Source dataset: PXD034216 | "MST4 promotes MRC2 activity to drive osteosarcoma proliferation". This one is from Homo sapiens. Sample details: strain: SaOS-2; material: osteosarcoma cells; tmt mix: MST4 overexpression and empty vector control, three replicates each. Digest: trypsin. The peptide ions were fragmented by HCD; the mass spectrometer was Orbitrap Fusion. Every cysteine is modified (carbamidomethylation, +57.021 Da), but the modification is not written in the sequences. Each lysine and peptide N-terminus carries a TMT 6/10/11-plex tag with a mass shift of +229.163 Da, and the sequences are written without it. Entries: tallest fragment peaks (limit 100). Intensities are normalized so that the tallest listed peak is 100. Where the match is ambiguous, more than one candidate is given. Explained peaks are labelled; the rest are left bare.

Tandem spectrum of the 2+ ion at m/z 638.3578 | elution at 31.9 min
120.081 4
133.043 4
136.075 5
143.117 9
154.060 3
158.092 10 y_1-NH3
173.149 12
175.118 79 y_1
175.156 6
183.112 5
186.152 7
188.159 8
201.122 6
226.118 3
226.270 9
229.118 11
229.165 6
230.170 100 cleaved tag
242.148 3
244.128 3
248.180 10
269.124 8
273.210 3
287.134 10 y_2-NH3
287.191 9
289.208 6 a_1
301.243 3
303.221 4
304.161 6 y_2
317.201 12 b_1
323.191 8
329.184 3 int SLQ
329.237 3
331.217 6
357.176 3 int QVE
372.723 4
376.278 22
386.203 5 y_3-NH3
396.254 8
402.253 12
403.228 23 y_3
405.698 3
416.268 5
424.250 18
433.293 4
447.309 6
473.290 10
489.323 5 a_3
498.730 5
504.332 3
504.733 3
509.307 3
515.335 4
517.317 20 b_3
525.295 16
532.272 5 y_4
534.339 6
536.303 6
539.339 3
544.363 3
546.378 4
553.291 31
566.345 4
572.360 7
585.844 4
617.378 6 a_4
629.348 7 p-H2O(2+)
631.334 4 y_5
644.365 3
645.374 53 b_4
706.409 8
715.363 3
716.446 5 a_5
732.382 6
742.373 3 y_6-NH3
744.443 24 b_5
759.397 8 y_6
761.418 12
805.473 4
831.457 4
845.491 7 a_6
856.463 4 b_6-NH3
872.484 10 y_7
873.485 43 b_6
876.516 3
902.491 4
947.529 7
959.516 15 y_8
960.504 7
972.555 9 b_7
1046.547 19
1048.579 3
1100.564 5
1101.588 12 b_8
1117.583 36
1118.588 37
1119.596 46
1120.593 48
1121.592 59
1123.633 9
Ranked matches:
- SSLQVEVER	near certain
Calculated monoisotopic mass: 1274.7033 Da | Precursor mass error: -1.8 ppm | Matched intensity: 42% | Backbone bonds with an ion: 8 of 8 | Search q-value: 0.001 | Protein: Serine/threonine-protein kinase Nek9 (NEK9, Q8TD19) | Organism: Homo sapiens | Specificity: one end was not made by the enzyme | Stretches of unproven order: none